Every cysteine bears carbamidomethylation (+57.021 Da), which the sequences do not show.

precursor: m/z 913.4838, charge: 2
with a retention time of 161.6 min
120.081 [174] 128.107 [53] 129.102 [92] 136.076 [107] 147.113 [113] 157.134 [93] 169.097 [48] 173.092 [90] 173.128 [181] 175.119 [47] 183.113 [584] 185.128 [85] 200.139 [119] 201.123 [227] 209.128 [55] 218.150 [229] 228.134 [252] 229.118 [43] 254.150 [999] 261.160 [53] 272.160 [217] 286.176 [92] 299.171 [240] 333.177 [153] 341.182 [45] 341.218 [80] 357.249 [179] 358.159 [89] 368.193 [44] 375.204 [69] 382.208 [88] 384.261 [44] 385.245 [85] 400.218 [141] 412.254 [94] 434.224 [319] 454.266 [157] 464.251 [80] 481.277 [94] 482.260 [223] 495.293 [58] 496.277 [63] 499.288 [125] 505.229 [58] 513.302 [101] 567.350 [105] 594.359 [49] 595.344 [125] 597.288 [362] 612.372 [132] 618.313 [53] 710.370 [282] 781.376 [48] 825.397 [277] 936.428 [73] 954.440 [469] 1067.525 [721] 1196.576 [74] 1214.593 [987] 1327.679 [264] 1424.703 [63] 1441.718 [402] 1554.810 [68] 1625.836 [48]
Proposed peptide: VTALNLFLEDLYTDAK, probability 99%
Formula: C84H132N18O27
Error: +1.2 ppm
Intensity explained: 90%
Bonds covered: 14 of 15
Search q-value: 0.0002
Observed mass: 1824.953 Da
Order taken from the database: V1-T2
Identified fragments:
120.08 imm(F)
129.10 y1-H2O
136.08 imm(Y)
147.11 y1
157.13 internal AL-CO
173.09 internal TA
173.13 a2
183.11 b2-H2O
185.13 internal AL
200.14 y2-H2O
201.12 b2
218.15 y2
228.13 internal LN
229.12 internal DL
254.15 b3-H2O
261.16 internal LF
272.16 b3
286.18 internal TAL
299.17 internal ALN
333.18 y3
341.22 internal LNL
357.25 a4
358.16 internal LED
375.20 internal NLF
385.25 b4
400.22 internal TALN
412.25 internal ALNL
434.22 y4
481.28 b5-H2O
482.26 b5-NH3
499.29 b5
505.23 internal FLED
594.36 b6-H2O
595.34 b6-NH3
597.29 y5
612.37 b6
710.37 y6
825.40 y7
936.43 y8-H2O
954.44 y8
1067.53 y9
1196.58 y10-H2O
1214.59 y10
1327.68 y11
1424.70 y12-NH3
1441.72 y12
1554.81 y13
1625.84 y14

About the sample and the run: Experimental condition: organism: microbial mat metagenome (Epsilon- and Gammaproteobacteria); material: filamentous microbial biofilm; setting: shallow-water marine gas vent, about 3 m depth; extract: total protein, Laemmli buffer and urea, in-gel trypsin digest; method: label-free nanoLC-MS/MS, C18, Q Exactive HF, data-dependent acquisition. Digestion of the proteins employed trypsin.